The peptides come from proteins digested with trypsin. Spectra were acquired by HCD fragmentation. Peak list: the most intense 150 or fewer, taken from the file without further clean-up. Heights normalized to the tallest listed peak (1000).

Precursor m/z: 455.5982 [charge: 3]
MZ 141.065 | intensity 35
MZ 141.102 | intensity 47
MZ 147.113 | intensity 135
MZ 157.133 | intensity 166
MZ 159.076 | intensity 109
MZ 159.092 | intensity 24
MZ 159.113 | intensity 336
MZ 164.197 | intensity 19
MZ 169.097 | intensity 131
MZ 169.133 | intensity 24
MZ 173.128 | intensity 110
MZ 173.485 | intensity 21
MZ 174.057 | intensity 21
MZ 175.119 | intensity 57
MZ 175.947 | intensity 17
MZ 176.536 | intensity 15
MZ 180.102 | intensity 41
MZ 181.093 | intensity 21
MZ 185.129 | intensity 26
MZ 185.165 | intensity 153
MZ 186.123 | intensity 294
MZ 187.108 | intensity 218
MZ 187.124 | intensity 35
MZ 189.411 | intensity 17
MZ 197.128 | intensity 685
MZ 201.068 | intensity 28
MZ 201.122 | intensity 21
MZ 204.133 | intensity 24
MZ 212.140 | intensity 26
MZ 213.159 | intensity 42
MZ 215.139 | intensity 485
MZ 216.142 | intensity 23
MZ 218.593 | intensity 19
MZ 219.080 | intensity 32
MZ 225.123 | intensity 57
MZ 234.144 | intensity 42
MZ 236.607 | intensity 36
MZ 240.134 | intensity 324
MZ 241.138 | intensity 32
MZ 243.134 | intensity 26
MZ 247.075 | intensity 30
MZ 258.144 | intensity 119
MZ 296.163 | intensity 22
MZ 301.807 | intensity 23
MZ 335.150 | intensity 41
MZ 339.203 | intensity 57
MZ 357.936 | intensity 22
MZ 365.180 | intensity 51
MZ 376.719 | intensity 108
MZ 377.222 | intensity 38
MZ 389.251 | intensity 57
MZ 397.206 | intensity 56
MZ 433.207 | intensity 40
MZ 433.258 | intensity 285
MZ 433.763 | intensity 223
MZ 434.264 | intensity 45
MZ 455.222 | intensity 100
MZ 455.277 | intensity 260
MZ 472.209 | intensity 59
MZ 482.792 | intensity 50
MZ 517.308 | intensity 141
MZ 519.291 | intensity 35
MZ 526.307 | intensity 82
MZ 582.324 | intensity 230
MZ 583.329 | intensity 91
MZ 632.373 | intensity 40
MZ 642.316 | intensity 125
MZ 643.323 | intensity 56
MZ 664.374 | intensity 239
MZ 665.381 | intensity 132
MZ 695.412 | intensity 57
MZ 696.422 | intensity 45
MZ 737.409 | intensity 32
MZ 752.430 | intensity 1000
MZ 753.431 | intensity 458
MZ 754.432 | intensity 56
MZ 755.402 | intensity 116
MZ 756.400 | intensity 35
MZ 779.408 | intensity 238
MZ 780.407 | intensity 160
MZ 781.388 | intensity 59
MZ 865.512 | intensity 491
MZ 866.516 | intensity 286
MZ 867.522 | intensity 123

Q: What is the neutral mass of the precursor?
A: It is 1363.773 Da, since (m/z − 1.00728) × 3 gives that value.

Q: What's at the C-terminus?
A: Lysine (K)

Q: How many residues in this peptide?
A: 12 residues long.

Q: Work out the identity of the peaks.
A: 752.43 (y6); 865.51 (y7); 215.14 (a2); 753.43 (y6 13C); 159.11 (internal-SV-CO); 240.13 (internal-ASV-H2O); 866.52 (y7 13C); 433.26 (y7 2+); 582.32 (y4); 433.76 (y7 2+ 13C); 187.11 (internal-SV); 157.13 (internal-IA-CO); 185.17 (internal-VL-CO); 517.31 (y9-H2O 2+); 147.11 (y1); 169.10 (internal-SV-H2O); 867.52 (y7 13C2); 258.14 (internal-ASV); 159.08 (internal-AS); 376.72 (y6 2+); 583.33 (y4 13C); 526.31 (y9 2+); 695.41 (y5); 339.20 (y5-H2O 2+); 225.12 (b2-H2O); 397.21 (y3); 754.43 (y6 13C2); 482.79 (y8 2+); 434.26 (y7 2+ 13C2); 213.16 (internal-VL); 234.14 (y2); 377.22 (y6 2+ 13C); 519.29 (internal-GIK[Carbamidomethyl]Y); 141.07 (internal-AS-H2O); 241.14 (internal-ASV-H2O 13C); 243.13 (b2); 185.13 (internal-IA); 216.14 (a2 13C); 296.16 (b3-H2O)

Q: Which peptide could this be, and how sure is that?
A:
* EIASVLGIK[Carbamidomethyl]YSK: strong

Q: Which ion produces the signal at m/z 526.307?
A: The peak at m/z 526.307 comes from y9 2+, that is, the last 9 residues (SVLGIKYSK), charge 2+.

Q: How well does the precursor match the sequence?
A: The mass error is +1.2 ppm, as the calculated m/z is 455.5976.